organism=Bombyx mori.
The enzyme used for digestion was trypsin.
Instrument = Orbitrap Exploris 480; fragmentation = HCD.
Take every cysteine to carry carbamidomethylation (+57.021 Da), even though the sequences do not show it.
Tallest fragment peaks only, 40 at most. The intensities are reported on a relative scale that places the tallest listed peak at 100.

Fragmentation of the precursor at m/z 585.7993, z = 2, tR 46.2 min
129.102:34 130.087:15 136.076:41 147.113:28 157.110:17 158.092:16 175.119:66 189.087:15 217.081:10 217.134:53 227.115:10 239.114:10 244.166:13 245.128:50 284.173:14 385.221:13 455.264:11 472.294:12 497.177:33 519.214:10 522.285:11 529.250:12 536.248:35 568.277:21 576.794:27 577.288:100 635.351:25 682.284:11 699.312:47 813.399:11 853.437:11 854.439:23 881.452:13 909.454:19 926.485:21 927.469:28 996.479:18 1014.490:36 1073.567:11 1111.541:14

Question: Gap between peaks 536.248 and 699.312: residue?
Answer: The match is tyrosine (Y): gap 163.064, residue mass 163.063.

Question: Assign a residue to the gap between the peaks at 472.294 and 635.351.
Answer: The gap comes to 163.057. The residue that fits is tyrosine (Y), residue mass 163.063.

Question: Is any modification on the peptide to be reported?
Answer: None.

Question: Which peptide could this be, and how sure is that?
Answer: RSYEYPLSR
Confidence: 99%

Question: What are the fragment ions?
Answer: 136.076 = Y immonium | 157.110 = y1-H2O | 158.092 = y1-NH3 | 175.119 = y1 | 227.115 = b2-NH3 | 245.128 = y2-NH3 | 455.264 = y4-NH3 | 472.294 = y4 | 536.248 = b4 | 576.794 = p-H2O++ | 577.288 = p-NH3++ | 635.351 = y5 | 682.284 = b5-NH3 | 699.312 = b5 | 881.452 = a7 | 909.454 = b7 | 927.469 = y7 | 996.479 = b8 | 1014.490 = y8

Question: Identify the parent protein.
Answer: Vitellogenin (VG, Q27309), residues 1464 to 1472; number of other genes with the same peptide: 1.

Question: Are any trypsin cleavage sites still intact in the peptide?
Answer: The chain stayed uncut after R1, which makes 1.

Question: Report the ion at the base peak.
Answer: The m/z 577.288 peak is p-NH3++, meaning the whole peptide after loss of ammonia.